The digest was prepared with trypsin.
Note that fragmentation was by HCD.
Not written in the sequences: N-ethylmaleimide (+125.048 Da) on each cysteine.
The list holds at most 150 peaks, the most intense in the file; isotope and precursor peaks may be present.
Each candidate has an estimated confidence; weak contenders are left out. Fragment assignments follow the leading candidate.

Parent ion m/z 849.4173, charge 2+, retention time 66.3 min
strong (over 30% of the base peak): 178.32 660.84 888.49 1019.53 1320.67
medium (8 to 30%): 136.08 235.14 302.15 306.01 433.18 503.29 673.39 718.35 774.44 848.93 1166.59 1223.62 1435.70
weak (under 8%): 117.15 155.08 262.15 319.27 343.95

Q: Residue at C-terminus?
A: Arginine, R.

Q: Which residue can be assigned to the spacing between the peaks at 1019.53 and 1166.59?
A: The distance between the peaks is 147.06, which fits the residue mass of phenylalanine (F), 147.07.

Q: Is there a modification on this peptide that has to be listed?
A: Negative.

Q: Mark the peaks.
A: 136.08 [imm(Y)]; 155.08 [int PG]; 235.14 [a2]; 262.15 [y2]; 302.15 [int PGF]; 503.29 [y4]; 660.84 [y12++]; 673.39 [y6]; 718.35 [y13++]; 774.44 [y7]; 888.49 [y8]; 1019.53 [y9]; 1166.59 [y10]; 1223.62 [y11]; 1320.67 [y12]; 1435.70 [y13]

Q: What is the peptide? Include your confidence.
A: VYDPGFMNTAVLQSR
Est. probability: 99%
Competing matches: none